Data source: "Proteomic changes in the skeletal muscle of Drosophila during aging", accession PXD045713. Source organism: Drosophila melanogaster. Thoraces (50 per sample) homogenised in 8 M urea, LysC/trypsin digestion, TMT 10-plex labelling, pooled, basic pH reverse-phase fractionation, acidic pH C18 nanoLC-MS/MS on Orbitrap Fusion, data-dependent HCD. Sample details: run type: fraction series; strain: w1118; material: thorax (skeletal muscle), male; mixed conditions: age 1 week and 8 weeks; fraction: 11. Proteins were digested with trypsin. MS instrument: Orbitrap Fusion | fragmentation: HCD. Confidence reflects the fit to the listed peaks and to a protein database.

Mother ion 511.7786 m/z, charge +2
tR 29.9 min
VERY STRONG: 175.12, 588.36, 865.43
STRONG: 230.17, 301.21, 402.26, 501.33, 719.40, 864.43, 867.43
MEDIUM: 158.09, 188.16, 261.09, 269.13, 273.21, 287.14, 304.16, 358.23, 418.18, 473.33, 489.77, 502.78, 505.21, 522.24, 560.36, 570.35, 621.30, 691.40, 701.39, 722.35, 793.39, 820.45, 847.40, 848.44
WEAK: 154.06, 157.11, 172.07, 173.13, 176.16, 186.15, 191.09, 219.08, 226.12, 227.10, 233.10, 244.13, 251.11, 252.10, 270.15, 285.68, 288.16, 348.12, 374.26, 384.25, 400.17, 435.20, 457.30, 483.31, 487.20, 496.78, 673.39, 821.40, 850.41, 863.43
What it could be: {"[TMT6plex]-ATVSMER": "99%"}
Modifications: a TMT 6/10/11-plex tag on the N-terminus
Elemental formula: C39[13C]4H76N11[15N]O14S
Theoretical neutral mass: 1021.5429 Da
Error: -0.3 ppm
Matched intensity: 68%
Cleavages seen: 6 of 6
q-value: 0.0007
Annotated peaks: y1-H2O = 157.11, y1-NH3 = 158.09, y1 = 175.12, internal SM-CO = 191.09, internal SM = 219.08, cleaved tag = 230.17, internal ME-CO = 233.10, internal ME = 261.09, internal TVS-H2O = 270.15, a1 = 273.21, y2-NH3 = 287.14, internal TVS = 288.16, b1 = 301.21, y2 = 304.16, internal SME = 348.12, a2 = 374.26, b2-H2O = 384.25, b2 = 402.26, y3-NH3 = 418.18, y3 = 435.20, a3 = 473.33, b3-H2O = 483.31, b3 = 501.33, parent-H2O²⁺ = 502.78, y4-NH3 = 505.21, y4 = 522.24, a4 = 560.36, b4-H2O = 570.35, b4 = 588.36, y5 = 621.30, a5 = 691.40, b5-H2O = 701.39, b5 = 719.40, y6 = 722.35, a6 = 820.45, b6 = 848.44